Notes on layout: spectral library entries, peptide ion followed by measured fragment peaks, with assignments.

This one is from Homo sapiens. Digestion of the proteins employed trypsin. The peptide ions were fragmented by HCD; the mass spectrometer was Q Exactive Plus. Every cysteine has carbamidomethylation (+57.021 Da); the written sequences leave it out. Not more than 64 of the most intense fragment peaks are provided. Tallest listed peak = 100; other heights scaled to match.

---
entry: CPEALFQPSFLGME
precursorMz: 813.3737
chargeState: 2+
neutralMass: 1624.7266
mz_array: [120.081, 129.102, 130.050, 130.087, 133.043, 136.076, 147.113, 148.060, 157.097, 159.092, 161.074, 167.082, 173.128, 175.120, 185.092, 185.164, 187.144, 189.070, 195.077, 197.130, 200.140, 201.124, 212.103, 215.139, 227.103, 228.135, 230.282, 230.304, 231.098, 233.165, 234.124, 241.083, 244.091, 249.160, 258.091, 261.161, 262.118, 276.134, 279.101, 288.204, 298.140, 314.149, 332.160, 355.126, 357.947, 359.663, 370.109, 387.134, 411.224, 430.172, 441.145, 458.168, 459.179, 543.263, 571.253, 690.327, 718.323, 735.350, 746.923, 757.327, 829.365, 846.379, 1472.279, 1525.274]
intensity_array: [100, 10, 8, 8, 10, 25, 12, 32, 10, 9, 22, 20, 13, 16, 20, 6, 10, 8, 6, 6, 6, 11, 7, 13, 16, 8, 10, 10, 7, 10, 14, 10, 6, 15, 6, 7, 10, 15, 10, 13, 36, 13, 11, 7, 7, 6, 7, 24, 7, 6, 7, 36, 5, 12, 35, 9, 19, 6, 7, 6, 7, 21, 6, 6]
assignment: ["F immonium", null, "y1-H2O", null, "a1", null, null, "y1", null, null, null, null, null, null, null, null, null, null, null, null, null, null, null, null, null, null, null, null, null, null, null, null, null, null, "b2", null, null, null, "y2", null, "PEA internal", "PSF-H2O internal", "PSF internal", null, null, null, null, "b3", "PEAL internal", "a4", null, "b4", null, null, "b5", "a6", "b6", null, null, null, null, "b7", null, null]
Assignment confidence: very strong, 99%